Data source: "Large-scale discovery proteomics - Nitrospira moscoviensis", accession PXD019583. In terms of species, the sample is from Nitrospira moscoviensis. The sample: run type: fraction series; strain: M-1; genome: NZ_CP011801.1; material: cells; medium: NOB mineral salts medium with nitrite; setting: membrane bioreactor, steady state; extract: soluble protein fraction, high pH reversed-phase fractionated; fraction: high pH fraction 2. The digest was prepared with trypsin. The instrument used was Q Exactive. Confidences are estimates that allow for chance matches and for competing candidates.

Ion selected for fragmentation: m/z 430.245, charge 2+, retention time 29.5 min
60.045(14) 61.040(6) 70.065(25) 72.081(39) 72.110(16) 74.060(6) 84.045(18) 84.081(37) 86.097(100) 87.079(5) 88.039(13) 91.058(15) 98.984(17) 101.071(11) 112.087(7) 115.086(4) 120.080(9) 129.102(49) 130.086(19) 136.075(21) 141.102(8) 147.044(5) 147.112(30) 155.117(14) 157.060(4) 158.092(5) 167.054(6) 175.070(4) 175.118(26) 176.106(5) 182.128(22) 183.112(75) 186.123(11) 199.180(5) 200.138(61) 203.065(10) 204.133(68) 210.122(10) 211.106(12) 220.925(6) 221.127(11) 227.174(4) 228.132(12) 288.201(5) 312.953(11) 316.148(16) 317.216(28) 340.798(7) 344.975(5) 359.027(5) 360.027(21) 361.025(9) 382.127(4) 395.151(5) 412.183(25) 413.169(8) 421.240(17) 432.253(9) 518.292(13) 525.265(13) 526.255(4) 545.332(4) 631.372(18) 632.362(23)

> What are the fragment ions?
y1 +K: 147.112
y2 +G: 204.133
y3 +L: 317.216
y5 +DI: 545.332
y6 +S: 632.362
b2 +QV: 228.132
y1-H2O: 129.102
y1-NH3: 130.086
y2-H2O: 186.123
b2-H2O: 210.122
b2-NH3: 211.106
b4-H2O: 412.183
b4-NH3: 413.169
b5-H2O: 525.265
a1: 101.071
a2: 200.138
prec-H2O(2+): 421.240
SD-CO internal: 175.070
IL-CO internal: 199.180
SD internal: 203.065
IL internal: 227.174
SDI internal: 316.148
S immonium: 60.045
V immonium: 72.081
Q-NH3 immonium: 84.045
K-NH3 immonium: 84.081
L/I immonium: 86.097
D immonium: 88.039

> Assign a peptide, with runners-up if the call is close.
QVSDILGK
Confidence in the match: very strong